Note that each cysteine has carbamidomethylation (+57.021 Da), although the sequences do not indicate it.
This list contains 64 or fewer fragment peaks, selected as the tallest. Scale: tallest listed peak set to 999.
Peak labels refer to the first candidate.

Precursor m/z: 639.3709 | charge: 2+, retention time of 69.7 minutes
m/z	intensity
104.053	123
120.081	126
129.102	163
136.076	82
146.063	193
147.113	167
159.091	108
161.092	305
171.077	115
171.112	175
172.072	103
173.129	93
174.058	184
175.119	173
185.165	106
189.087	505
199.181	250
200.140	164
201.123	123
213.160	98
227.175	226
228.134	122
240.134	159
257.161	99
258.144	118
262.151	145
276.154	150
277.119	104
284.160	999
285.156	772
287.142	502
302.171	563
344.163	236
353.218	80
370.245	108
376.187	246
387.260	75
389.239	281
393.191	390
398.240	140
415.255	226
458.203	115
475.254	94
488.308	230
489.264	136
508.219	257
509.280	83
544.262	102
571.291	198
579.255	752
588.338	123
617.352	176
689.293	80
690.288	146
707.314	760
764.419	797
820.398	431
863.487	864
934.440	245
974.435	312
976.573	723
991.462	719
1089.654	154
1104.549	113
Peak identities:
* 120.081 = immonium F
* 129.102 = y(1)-18
* 147.113 = y(1)
* 161.092 = a(2)
* 171.077 = b(2)-18
* 189.087 = b(2)
* 258.144 = y(2)-18
* 276.154 = y(2)
* 284.160 = b(3)-18
* 302.171 = b(3)
* 376.187 = internal VFE
* 387.260 = a(4)
* 389.239 = y(3)
* 415.255 = b(4)
* 475.254 = internal VFEV
* 488.308 = y(4)
* 617.352 = y(5)
* 764.419 = y(6)
* 863.487 = y(7)
* 976.573 = y(8)
* 1089.654 = y(9)
Sequences that fit:
  TSILVFEVLEK: firm
Elemental formula: C60H100N12O18
Monoisotopic mass: 1276.7279 Da
Precursor mass error: -0.5 ppm
Bonds covered: 9 of 10
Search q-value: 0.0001
From protein: PurE domain-containing protein (PSYICH_LOCUS7516, A0A9P0GA29)
Residues: 174-184
Residues the ladder does not order: T1-S2

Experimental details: The origin of the sample is Psylliodes chrysocephalus. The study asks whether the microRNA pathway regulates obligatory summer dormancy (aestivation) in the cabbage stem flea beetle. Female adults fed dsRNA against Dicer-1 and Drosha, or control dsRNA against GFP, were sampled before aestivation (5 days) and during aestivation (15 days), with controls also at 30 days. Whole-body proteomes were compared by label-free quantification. The sample: material: whole body, adult females (pool of 4). The digestion used trypsin. The peptide ions were fragmented by HCD; the mass spectrometer was Q Exactive.